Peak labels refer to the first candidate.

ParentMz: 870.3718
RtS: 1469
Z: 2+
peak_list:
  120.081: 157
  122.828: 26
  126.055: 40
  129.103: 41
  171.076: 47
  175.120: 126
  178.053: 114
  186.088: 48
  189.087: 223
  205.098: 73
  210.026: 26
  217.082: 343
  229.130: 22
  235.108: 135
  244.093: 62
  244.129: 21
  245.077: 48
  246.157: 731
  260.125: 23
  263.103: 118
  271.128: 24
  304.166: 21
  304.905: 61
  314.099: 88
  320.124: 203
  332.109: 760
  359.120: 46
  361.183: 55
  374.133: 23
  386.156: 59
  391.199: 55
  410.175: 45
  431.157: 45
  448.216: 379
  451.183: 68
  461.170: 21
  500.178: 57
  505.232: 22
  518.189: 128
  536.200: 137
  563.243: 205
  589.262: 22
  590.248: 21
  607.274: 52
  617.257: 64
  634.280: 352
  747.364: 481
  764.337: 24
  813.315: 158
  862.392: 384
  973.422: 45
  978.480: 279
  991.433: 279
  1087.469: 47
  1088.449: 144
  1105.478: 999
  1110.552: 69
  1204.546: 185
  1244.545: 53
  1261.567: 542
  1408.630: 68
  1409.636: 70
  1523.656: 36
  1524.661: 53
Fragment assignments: 175.120 [y1+]; 246.157 [y2+]; 361.183 [y3+]; 448.216 [y4+]; 563.243 [y5+]; 634.280 [y6+]; 747.364 [y7+]; 862.392 [y8+]; 991.433 [y9+]; 1105.478 [y10+]; 1204.546 [y11+]; 1261.567 [y12+]; 1408.630 [y13+]; 1523.656 [y14+]; 217.082 [b2+]; 332.109 [b3+]; 536.200 [b5+]; 229.130 [y2-NH3+]; 973.422 [y9-H2O+]; 1087.469 [y10-H2O+]; 1244.545 [y12-NH3+]; 314.099 [b3-H2O+]; 461.170 [b4-H2O+]; 518.189 [b5-H2O+]; 617.257 [b6-H2O+]; 1088.449 [b10-H2O+]; 189.087 [a2+]; 205.098 [int(FG)]; 235.108 [int(DF-CO)]; 244.093 [int(NE)]; 245.077 [int(ED)]; 263.103 [int(DF)]; 304.166 [int(FGV)]; 320.124 [int(DFG)]; 359.120 [int(NED)]; 120.081 [Imm-F]; 1409.636 [y13+ isotope]; 1524.661 [y14+ isotope]
Putative peptide: SEDFGVNEDLADSDAR
Assignment confidence: confident
Mods: none
Theoretical neutral mass: 1738.7282 Da
Precursor error: +0.5 ppm
Matched intensity: 84%
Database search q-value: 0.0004
Organism: Homo sapiens

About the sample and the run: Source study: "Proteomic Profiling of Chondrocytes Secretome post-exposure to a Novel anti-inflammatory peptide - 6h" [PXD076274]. Biological source: Homo sapiens. The sample: strain: SW1353. Proteins were subjected to digestion with trypsin. MS instrument: Q Exactive HF.